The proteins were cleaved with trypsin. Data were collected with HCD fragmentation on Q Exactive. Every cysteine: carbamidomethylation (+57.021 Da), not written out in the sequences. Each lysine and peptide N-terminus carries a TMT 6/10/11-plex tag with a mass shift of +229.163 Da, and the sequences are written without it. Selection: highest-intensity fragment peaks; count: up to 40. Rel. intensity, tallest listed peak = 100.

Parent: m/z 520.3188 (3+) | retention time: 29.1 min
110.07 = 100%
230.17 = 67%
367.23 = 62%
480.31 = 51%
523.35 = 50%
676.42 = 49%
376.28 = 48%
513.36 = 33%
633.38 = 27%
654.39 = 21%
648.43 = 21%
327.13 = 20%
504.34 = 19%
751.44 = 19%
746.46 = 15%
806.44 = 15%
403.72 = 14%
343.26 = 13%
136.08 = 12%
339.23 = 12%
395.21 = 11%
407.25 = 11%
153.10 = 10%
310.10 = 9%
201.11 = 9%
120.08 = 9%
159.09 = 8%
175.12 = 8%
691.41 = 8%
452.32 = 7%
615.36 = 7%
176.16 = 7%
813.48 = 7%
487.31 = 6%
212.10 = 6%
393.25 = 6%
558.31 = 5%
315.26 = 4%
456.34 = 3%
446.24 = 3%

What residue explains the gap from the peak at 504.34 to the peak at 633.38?
The gap amounts to 129.04; the matching residue is glutamate (E) at residue mass 129.04.

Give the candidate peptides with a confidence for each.
IIGYHLEQK
Match confidence: secure, 99%
Lower-ranked matches: none found

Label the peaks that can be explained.
ion	m/z
imm(H)	110.07
imm(Y)	136.08
whole tag	230.17
a1	315.26
b1	343.26
y1	376.28
b5^2+	407.25
b2	456.34
y2-17	487.31
y2	504.34
b3	513.36
y3-18	615.36
y3	633.38
a4	648.43
b4	676.42
y4	746.46
b5	813.48
Probably co-isolated: HLPNDPMFK (3+), giving b2 480.31, y2 523.35, y3 654.39, b4 691.41, y4 751.44, b5 806.44